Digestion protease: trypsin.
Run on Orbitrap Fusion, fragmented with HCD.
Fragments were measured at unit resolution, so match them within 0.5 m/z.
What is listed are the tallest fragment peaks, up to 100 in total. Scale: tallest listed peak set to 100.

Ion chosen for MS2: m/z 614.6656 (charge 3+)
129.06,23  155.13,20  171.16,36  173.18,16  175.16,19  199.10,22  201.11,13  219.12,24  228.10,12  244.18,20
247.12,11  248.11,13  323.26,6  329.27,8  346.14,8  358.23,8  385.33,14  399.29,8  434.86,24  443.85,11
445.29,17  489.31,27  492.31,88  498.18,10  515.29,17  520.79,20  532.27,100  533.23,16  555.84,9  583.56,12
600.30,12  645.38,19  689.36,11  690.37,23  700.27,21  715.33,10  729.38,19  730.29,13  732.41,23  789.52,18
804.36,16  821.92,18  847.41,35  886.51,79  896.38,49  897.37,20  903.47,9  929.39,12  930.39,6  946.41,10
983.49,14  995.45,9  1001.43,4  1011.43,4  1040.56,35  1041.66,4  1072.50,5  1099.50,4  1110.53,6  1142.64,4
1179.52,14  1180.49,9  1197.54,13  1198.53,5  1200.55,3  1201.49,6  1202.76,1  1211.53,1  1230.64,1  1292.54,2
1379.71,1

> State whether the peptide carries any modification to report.
Yes, the peptide is modified: carbamylation on K15.

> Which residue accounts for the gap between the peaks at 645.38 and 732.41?
A difference of 87.03 is observed; it matches serine (S), residue mass 87.03.

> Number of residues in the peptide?
A total of 16 residues.

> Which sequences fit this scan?
VFQTHSPVVDSISVK(carb)R
Confidence in the match: 90%

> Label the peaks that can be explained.
175.16	y1
219.12	a2
247.12	b2
323.26	y5^2
329.27	y2-NH3
346.14	y2
399.29	b7^2
445.29	y3
489.31	b9-H2O^2
498.18	b9^2
515.29	y4-NH3
532.27	y4
533.23	y4 13C
555.84	b10^2
645.38	y5
690.37	b13-H2O^2
700.27	b6
715.33	y6-NH3
732.41	y6
789.52	y14-H2O^2
847.41	y7
896.38	b8
897.37	b8 13C
946.41	y8
995.45	b9
1110.53	b10
1142.64	y10
1179.52	b11-H2O
1180.49	b11-H2O 13C
1197.54	b11
1198.53	b11 13C

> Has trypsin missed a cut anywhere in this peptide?
The peptide contains none.

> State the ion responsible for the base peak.
Peak at m/z 532.27, assigned y4: the last 4 residues (SVKR), charge 1+.

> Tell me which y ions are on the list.
y1, y2, y3, y4, y5, y6, y7, y8 and y10.

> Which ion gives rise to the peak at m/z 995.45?
You are looking at b9 at m/z 995.45, which corresponds to the first 9 residues (VFQTHSPVV), charge 1+.